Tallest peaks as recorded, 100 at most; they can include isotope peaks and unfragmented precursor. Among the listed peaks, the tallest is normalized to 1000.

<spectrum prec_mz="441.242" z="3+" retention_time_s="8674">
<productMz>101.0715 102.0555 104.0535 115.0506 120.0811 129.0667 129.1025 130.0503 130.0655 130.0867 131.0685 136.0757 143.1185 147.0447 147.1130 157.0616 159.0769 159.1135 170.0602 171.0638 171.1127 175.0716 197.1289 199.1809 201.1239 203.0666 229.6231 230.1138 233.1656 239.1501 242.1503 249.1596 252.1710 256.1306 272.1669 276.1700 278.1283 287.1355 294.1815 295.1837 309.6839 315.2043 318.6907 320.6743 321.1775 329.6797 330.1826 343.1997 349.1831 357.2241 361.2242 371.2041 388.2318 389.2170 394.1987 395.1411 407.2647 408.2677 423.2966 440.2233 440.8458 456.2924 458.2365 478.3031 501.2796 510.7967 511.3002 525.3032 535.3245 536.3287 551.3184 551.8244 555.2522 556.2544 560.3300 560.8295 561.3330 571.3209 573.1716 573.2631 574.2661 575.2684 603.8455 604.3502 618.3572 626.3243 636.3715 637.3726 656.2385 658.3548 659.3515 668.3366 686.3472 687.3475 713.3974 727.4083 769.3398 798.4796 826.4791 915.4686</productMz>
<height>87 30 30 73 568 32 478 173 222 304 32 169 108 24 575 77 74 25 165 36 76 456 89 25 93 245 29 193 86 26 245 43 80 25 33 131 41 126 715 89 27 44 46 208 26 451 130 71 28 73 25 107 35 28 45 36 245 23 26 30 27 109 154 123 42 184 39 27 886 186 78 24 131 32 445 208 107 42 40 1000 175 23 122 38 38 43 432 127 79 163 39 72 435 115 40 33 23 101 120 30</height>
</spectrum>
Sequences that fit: {"N[Deamidated]SVRDITGALFK": "99%"}
Mods: deamidation on N1
Source protein: Cytochrome P450 1A2 (CYP1A2, P05177)
Residues: 278-289
Protein's organism: Homo sapiens
Measured neutral mass: 1320.704 Da
Assignments: 101.0715: internal-GA-CO, 120.0811: immonium F, 129.0667: internal-GA, 129.1025: y1-H2O, 130.0867: y1-NH3, 147.1130: y1, 159.0769: internal-TG, 175.0716: a2, 203.0666: b2, 229.6231: b4++, 230.1138: internal-TGA, 242.1503: internal-GAL, 276.1700: y2-H2O, 278.1283: b5-H2O++, 287.1355: b5++, 294.1815: y2, 295.1837: y2 iso1, 309.6839: y6-H2O++, 318.6907: y6++, 343.1997: internal-ITGA, 371.2041: internal-VRD, 389.2170: internal-GALF, 394.1987: b7++, 407.2647: y3, 408.2677: y3 iso1, 458.2365: b4, 478.3031: y4, 510.7967: y9++, 511.3002: y9++ iso1, 535.3245: y5, 536.3287: y5 iso1, 555.2522: b5-H2O, 556.2544: b5-H2O iso1, 560.3300: y10++, 560.8295: y10++ iso1, 561.3330: y10++ iso2, 573.2631: b5, 574.2661: b5 iso1, 575.2684: b5 iso2, 603.8455: y11++, 604.3502: y11++ iso1, 618.3572: y6-H2O, 636.3715: y6, 637.3726: y6 iso1, 658.3548: a6, 668.3366: b6-H2O, 686.3472: b6, 687.3475: b6 iso1

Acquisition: The sample material stems from Homo sapiens. Experimental condition: method: Q Exactive, LC-MS/MS. Digestion: trypsin. Fragmentation method: HCD.